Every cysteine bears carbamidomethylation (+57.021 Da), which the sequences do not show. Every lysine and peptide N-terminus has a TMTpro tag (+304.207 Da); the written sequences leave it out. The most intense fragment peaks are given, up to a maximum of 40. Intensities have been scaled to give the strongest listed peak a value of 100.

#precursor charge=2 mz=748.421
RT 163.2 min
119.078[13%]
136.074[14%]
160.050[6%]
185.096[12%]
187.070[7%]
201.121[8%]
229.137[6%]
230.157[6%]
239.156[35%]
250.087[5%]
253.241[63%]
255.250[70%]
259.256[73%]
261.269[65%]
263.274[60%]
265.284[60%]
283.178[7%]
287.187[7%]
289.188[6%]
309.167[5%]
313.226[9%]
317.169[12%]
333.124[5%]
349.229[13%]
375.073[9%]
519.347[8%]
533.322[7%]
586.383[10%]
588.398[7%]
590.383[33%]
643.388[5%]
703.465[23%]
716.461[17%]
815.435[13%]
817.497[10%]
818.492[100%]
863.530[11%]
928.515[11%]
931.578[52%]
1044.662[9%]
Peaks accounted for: y2 +CA (250.087), b2 +LT (519.347), b3 +A (590.383), b4 +I (703.465), b5 +D (818.492), b6 +I (931.578), b7 +L (1044.662), y3-18 (333.124)
Call: LTAIDILTTCA
Probability correct: 99%
Modified residues: only the fixed ones
Chemical formula: C59[13C]7H115N13[15N]2O21S
Monoisotopic mass: 1494.8288 Da
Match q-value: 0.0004

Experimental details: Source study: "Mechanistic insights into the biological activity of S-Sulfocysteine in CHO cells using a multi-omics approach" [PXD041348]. The sample comes from Cricetulus griseus. Sample details: run type: fraction series; strain: CHO-K1 GS; material: cells; extract: tryptic peptides, high pH reversed-phase fraction; fraction: fraction 3. The protease used was trypsin. Acquired on timsTOF Pro.